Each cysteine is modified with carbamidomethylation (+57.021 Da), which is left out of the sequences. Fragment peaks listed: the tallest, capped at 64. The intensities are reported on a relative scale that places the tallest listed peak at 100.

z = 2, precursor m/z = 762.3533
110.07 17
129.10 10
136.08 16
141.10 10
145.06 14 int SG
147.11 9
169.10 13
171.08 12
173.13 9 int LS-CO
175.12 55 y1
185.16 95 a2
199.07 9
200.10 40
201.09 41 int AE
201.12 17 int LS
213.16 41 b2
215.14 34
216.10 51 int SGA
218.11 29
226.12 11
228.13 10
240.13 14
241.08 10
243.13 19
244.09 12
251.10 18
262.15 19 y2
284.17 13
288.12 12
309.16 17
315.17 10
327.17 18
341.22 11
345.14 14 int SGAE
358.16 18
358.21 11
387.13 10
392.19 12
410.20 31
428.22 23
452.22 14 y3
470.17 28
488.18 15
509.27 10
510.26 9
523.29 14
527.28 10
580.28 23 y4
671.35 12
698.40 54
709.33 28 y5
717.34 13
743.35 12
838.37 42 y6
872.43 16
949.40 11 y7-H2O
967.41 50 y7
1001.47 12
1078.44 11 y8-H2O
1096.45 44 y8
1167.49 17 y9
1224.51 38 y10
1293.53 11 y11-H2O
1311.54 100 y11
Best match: VLSGAEEEEQW[Trp->Kynurenin]SR
How sure: 90%
Molecular formula: C63H98N18O26 | Monoisotopic mass: 1522.6900 Da | Share of listed intensity explained: 52% | Backbone bonds with an ion: 11 of 12 | Observed mass: 1522.692 Da | Residues whose order the peaks leave open: V1-L2

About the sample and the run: The study covers Spodoptera frugiperda and Trichoplusia ni. Conditions of this sample: strain: Sf21; material: cells; extract: tryptic peptides, high pH reversed-phase prefractionated; method: MaxQuant Andromeda peak list, HCD FTMS. For digestion, trypsin was used. Peaks come from MaxQuant's processed lists, in which most multiply charged fragments are given as 1+.